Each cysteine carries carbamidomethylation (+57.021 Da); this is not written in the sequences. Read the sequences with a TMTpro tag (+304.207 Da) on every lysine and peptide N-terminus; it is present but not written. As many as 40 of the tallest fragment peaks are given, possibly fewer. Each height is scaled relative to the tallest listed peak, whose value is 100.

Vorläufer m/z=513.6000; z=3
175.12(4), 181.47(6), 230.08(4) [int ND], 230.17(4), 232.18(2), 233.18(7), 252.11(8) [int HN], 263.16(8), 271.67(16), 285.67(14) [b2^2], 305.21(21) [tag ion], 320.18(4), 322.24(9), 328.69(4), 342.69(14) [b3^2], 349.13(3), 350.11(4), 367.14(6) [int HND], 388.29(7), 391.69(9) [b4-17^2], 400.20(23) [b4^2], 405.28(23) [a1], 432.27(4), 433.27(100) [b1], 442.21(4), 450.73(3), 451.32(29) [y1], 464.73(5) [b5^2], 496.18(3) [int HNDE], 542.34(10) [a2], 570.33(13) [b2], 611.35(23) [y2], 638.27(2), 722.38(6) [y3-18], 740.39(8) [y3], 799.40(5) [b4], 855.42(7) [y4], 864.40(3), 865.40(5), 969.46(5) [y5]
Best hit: QHNDECK [99%]
Modifications: only the fixed ones; Monoisotopic mass: 1537.7804 Da; Precursor error: -1.5 ppm; Bond coverage: 6 of 6; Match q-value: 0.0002; Order not fixed by the main ion series: none

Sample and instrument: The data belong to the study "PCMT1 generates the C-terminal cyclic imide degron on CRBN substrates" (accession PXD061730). The study covers Homo sapiens and Mus musculus. Sample details: run type: fraction series; material: hippocampus; tmt channels: wild type and Crbn knockout mice (4 each); fraction: 10. The enzyme used for digestion was trypsin. The measurements used Orbitrap Eclipse as the mass spectrometer and HCD for fragmentation.